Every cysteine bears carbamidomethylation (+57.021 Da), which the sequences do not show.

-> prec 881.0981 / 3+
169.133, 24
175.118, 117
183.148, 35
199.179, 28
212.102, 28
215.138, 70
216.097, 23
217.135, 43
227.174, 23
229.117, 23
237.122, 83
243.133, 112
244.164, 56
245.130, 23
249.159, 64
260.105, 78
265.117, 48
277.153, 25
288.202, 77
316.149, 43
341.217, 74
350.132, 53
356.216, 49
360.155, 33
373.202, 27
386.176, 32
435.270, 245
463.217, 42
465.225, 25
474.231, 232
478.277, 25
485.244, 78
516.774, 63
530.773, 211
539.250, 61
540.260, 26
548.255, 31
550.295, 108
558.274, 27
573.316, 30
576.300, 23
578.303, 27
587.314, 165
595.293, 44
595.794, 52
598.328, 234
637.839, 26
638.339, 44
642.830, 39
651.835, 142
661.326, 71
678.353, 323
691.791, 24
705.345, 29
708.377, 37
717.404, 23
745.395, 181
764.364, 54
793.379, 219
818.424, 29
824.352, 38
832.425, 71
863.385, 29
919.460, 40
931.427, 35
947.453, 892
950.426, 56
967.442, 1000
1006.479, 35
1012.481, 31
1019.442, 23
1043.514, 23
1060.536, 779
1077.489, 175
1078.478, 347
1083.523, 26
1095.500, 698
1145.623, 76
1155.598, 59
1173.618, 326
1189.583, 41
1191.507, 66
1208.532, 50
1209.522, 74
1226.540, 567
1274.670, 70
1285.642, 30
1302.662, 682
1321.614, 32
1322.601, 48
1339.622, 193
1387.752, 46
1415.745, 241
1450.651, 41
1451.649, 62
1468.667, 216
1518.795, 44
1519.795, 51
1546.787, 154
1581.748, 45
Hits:
1. NRDVLFSDLIELMQSSDQDFLR: confident
Calculated monoisotopic mass: 2640.2854 Da
Bond coverage: 18 of 21
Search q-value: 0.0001
Protein: Unconventional myosin-If (Myo1f, P70248)
Taxon: Mus musculus
Measured neutral mass: 2640.272 Da
Order not shown by the fragments: N1-D3
Annotation:
175.118: y1
199.179: internal LI-CO
215.138: internal IE-CO
216.097: internal QS
217.135: internal LM-CO
227.174: internal LI
229.117: internal DL
243.133: internal IE
245.130: internal LM
260.105: internal MQ
288.202: y2
316.149: internal SDL
350.132: internal FSD
356.216: internal LIE
373.202: b6 2+
386.176: b3
435.270: y3
463.217: internal LFSD
465.225: b8-H2O 2+
474.231: b8 2+
485.244: b4
530.773: b9 2+
539.250: y9-H2O 2+
548.255: y9 2+
550.295: y4
578.303: b10-H2O 2+
587.314: b10 2+
598.328: b5
642.830: b11-H2O 2+
651.835: b11 2+
661.326: y5-NH3
678.353: y5
708.377: b12 2+
717.404: a6
745.395: b6
793.379: y6
832.425: b7
863.385: y7-NH3
919.460: a8
947.453: b8
967.442: y8
1043.514: b9-NH3
1060.536: b9
1077.489: y9-H2O
1078.478: y9-NH3
1095.500: y9
1145.623: a10
1173.618: b10
1208.532: y10-H2O
1209.522: y10-NH3
1226.540: y10
1274.670: a11
1285.642: b11-NH3
1302.662: b11
1321.614: y11-H2O
1322.601: y11-NH3
1339.622: y11
1387.752: a12
1415.745: b12
1450.651: y12-H2O
1451.649: y12-NH3
1468.667: y12
1518.795: a13
1519.795: a13 iso1
1546.787: b13
1581.748: y13

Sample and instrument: Sampled organism(s): Mus musculus. The protein sample was treated with trypsin for digestion. Data were collected with HCD fragmentation on Orbitrap Fusion Lumos.